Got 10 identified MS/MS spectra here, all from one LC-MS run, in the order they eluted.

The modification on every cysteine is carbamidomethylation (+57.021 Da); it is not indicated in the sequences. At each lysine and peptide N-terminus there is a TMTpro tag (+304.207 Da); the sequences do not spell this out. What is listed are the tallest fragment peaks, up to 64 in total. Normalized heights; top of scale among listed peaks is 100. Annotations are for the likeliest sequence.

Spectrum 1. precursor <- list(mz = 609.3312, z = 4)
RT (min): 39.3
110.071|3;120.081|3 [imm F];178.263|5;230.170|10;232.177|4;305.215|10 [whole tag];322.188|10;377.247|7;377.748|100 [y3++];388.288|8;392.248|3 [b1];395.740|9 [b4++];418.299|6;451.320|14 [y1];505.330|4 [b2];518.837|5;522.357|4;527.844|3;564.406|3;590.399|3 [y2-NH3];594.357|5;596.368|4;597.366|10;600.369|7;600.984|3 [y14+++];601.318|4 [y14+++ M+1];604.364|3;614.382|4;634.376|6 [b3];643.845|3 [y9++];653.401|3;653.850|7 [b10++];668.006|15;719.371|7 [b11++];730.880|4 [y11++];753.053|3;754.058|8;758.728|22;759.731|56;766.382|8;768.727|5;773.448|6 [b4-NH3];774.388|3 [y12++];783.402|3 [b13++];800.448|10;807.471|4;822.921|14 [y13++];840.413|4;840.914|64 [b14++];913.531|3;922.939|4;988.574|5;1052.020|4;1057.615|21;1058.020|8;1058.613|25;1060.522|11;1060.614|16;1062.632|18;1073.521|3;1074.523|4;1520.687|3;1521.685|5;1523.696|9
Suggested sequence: SLERPSSSASMAGDFRK, probability 99%
Explained intensity: 42%; Cleavages seen: 12 of 16; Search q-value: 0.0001; Protein's organism: Mus musculus

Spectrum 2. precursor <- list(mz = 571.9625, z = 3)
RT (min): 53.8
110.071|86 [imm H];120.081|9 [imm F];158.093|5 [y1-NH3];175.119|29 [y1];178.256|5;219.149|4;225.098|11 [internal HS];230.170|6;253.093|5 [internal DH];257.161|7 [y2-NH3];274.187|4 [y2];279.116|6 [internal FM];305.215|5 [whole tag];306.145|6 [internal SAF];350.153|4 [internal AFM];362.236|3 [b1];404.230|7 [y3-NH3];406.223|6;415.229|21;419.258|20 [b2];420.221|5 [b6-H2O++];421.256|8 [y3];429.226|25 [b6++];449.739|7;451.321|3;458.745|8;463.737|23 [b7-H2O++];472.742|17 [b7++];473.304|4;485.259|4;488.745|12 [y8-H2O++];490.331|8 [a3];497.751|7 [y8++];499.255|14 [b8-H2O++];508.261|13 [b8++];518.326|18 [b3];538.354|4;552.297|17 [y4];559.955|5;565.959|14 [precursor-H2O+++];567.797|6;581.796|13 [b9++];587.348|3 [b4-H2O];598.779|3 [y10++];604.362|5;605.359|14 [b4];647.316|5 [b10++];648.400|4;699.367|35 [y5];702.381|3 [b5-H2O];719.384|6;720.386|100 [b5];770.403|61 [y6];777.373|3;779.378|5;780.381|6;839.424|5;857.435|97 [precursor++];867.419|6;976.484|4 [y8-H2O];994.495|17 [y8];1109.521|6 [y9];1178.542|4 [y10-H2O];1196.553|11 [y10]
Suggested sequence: GGVSDHSAFMFVR, probability 99%
Explained intensity: 86%; Cleavages seen: 12 of 12; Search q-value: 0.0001; Protein's organism: Mus musculus

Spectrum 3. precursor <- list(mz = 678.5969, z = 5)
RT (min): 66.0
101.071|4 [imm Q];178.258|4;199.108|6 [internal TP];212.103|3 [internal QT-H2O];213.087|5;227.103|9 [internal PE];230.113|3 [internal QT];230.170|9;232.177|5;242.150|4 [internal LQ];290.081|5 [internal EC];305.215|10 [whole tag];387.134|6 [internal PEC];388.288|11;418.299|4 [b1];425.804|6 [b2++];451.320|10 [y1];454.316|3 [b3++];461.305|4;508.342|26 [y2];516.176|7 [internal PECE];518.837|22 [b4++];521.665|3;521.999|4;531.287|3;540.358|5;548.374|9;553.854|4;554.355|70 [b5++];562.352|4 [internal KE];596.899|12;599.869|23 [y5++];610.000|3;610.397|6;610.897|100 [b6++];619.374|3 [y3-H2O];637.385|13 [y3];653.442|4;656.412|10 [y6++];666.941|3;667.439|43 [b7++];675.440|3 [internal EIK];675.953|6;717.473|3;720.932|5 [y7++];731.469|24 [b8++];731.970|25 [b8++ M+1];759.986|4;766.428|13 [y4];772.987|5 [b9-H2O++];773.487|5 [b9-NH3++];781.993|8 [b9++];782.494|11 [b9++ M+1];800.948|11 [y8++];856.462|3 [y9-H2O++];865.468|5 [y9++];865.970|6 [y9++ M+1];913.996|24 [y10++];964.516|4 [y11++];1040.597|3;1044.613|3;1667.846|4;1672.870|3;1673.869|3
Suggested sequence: LKGEALLQTPECEIKEEGK, probability 99%
Explained intensity: 82%; Cleavages seen: 18 of 18; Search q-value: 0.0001; Protein's organism: Mus musculus

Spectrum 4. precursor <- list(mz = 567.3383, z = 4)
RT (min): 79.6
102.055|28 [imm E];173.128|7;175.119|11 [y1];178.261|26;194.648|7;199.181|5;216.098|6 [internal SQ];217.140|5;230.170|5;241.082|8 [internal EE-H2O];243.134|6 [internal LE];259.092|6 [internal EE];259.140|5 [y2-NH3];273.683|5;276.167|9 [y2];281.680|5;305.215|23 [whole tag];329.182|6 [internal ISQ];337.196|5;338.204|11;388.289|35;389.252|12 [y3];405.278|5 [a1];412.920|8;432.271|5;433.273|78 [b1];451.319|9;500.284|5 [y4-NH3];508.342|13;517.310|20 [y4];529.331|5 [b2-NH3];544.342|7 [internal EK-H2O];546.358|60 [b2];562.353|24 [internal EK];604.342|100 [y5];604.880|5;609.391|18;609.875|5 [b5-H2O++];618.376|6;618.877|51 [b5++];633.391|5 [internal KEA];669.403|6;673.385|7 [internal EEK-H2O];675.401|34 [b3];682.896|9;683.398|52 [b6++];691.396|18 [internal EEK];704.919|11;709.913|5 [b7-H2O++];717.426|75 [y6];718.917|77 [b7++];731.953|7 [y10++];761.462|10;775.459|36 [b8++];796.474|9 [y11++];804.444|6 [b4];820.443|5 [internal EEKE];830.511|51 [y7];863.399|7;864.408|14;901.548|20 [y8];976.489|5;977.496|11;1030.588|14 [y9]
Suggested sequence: QLEEKEALISQLTR, probability 99%
Explained intensity: 78%; Cleavages seen: 13 of 13; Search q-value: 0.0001; Protein's organism: Mus musculus

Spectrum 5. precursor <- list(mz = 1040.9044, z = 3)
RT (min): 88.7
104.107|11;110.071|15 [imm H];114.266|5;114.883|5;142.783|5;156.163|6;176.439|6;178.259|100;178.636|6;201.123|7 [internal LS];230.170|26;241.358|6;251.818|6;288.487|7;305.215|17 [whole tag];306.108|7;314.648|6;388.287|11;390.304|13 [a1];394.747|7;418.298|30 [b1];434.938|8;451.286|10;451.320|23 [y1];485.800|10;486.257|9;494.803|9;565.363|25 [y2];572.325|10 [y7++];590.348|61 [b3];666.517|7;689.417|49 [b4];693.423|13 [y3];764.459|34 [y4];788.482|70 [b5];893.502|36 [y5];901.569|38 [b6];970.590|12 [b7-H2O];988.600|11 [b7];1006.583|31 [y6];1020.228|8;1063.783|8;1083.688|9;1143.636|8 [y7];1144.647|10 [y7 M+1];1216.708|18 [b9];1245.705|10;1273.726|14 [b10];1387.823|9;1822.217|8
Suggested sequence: IGDVVLSIDGISAQGM(ox)THLEAQNK, probability 99%
Explained intensity: 63%; Cleavages seen: 15 of 23; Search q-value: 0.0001; Protein's organism: Mus musculus

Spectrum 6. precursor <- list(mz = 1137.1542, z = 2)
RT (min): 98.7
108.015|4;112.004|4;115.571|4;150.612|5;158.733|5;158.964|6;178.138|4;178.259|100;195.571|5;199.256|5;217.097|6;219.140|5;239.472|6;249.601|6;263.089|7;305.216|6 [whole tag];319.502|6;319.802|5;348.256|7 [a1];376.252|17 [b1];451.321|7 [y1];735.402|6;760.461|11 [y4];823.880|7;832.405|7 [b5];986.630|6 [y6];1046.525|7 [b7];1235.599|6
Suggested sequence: APDEDTLIQLLTHAK, probability 90%
Explained intensity: 25%; Cleavages seen: 6 of 14; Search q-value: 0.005; Protein's organism: Mus musculus

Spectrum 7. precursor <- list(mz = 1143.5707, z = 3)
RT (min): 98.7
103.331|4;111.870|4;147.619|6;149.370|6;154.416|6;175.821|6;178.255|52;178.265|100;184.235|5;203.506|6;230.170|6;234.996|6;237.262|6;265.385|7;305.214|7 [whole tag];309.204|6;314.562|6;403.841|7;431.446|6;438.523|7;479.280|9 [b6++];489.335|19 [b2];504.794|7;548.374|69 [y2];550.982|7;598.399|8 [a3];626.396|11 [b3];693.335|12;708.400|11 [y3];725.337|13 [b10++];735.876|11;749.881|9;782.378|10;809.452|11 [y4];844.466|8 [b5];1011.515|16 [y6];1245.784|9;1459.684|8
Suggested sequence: AIHM(ox)ALDCCGIAGPLEQFISDTCPK, probability 90%
Explained intensity: 36%; Cleavages seen: 9 of 24; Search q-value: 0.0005; Protein's organism: Mus musculus

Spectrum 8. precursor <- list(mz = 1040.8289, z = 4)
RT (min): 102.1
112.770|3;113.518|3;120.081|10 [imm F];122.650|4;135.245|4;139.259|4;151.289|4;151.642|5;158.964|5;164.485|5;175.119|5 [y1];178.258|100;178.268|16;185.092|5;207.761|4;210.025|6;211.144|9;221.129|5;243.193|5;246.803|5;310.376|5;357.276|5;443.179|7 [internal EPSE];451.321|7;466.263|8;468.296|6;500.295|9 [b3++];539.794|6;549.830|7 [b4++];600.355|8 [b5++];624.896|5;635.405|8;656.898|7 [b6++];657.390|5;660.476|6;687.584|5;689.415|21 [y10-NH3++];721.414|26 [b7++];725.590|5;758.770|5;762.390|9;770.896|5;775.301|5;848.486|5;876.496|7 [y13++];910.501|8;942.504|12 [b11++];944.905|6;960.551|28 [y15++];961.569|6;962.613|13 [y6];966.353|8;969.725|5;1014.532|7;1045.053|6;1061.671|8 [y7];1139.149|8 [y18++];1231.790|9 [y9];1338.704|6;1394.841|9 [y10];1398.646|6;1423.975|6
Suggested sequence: KM(ox)DVTIEPSEEPLFPADELYGIVGANLKR, probability 90%
Explained intensity: 35%; Cleavages seen: 13 of 28; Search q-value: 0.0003; Protein's organism: Mus musculus

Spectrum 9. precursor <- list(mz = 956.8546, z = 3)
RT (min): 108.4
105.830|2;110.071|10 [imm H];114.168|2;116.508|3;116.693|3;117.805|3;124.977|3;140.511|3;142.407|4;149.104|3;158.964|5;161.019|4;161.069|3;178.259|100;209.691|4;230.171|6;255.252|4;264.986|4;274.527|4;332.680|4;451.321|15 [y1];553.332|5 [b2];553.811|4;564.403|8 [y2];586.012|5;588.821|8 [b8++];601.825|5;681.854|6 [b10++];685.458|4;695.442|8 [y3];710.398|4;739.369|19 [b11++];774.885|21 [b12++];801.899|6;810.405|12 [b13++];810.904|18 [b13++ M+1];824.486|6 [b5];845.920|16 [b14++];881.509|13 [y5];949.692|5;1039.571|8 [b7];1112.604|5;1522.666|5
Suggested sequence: TFSLANTHADDAAAIAIADMLK, probability 99%
Explained intensity: 45%; Cleavages seen: 13 of 21; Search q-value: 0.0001; Protein's organism: Mus musculus

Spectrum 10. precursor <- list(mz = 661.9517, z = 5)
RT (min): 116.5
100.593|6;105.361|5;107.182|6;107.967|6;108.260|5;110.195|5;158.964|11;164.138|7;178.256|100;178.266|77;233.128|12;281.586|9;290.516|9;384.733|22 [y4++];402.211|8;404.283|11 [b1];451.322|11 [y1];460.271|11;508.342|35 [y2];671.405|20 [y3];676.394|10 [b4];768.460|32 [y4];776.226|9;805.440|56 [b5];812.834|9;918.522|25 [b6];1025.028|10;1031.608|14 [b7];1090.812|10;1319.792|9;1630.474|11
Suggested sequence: VTNGELLAQYMAEAASELGPSTPYGK, probability 90%
Explained intensity: 41%; Cleavages seen: 9 of 25; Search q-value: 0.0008; Protein's organism: Mus musculus

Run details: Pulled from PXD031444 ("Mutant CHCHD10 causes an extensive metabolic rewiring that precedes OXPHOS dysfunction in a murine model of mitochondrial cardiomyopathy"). The sample was sourced from Mus musculus. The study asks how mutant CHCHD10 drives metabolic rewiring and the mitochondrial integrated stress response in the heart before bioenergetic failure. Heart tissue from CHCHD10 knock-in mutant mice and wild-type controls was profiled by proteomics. The proteins underwent trypsin digestion. Fragmentation: HCD; instrument: Orbitrap Fusion Lumos.